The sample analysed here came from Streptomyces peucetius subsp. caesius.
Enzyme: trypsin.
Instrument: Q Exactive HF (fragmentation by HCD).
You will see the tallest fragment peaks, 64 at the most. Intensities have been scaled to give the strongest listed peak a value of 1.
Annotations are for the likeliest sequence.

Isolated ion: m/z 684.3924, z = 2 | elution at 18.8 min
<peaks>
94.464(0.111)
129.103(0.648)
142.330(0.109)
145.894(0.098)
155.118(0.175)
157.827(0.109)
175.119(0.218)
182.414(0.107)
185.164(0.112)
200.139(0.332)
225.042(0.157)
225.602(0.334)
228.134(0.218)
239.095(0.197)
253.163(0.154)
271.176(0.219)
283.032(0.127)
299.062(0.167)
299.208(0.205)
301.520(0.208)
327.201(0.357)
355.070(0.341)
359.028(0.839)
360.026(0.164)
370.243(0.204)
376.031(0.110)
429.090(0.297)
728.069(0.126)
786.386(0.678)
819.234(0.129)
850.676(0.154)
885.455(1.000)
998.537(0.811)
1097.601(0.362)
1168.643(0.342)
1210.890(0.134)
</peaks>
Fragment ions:
y1: 175.119
b2: 200.139
b3-H2O: 253.163
b3: 271.176
int KAV: 299.208
b4: 370.243
y7: 786.386
y8: 885.455
y9: 998.537
y10: 1097.601
y11: 1168.643
Sequences that fit: {"AKAVIVTTGSQHR": "99%"}
Elemental formula: C58H102N20O18
Mass error: +1.6 ppm
Intensity explained: 45%
Cleavages seen: 6 of 12
Residues the ladder does not order: A1-K2, T7-H12